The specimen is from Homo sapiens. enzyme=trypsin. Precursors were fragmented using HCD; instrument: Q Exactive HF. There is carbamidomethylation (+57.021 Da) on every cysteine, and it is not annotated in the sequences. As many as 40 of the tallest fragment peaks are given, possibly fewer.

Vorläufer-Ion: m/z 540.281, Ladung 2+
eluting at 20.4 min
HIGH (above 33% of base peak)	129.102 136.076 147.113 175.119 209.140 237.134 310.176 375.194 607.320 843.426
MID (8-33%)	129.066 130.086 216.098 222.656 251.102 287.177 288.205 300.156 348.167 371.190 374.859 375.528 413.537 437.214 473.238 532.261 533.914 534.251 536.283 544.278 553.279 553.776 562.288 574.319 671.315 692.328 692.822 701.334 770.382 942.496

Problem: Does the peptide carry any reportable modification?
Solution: No modifications to list.

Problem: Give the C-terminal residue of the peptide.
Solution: Lysine, written K.

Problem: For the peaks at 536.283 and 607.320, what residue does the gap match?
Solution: Peak-to-peak difference 71.037; matches alanine (A), residue mass 71.037.

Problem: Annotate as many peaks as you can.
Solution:
| m/z | ion |
|---|---|
| 147.11 | y1 +K |
| 310.18 | y2 +Y |
| 473.24 | y3 +Y |
| 544.28 | y4 +A |
| 843.43 | y7 +EAV |
| 942.50 | y8 +V |
| 237.13 | b2 +HV |
| 437.21 | b4 +EA |
| 536.28 | b5 +V |
| 607.32 | b6 +A |
| 770.38 | b7 +Y |
| 129.10 | y1-H2O |
| 130.09 | y1-NH3 |
| 348.17 | b3-H2O |
| 209.14 | a2 |
| 300.16 | internal VEA |
| 371.19 | internal EAVA |
| 136.08 | immonium Y |

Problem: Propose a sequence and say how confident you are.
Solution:
1) HVEAVAYYK (99%)

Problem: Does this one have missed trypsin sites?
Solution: Missed cleavages: none.

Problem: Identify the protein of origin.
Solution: Small glutamine-rich tetratricopeptide repeat-containing protein alpha (SGTA, O43765), residues 175 to 183.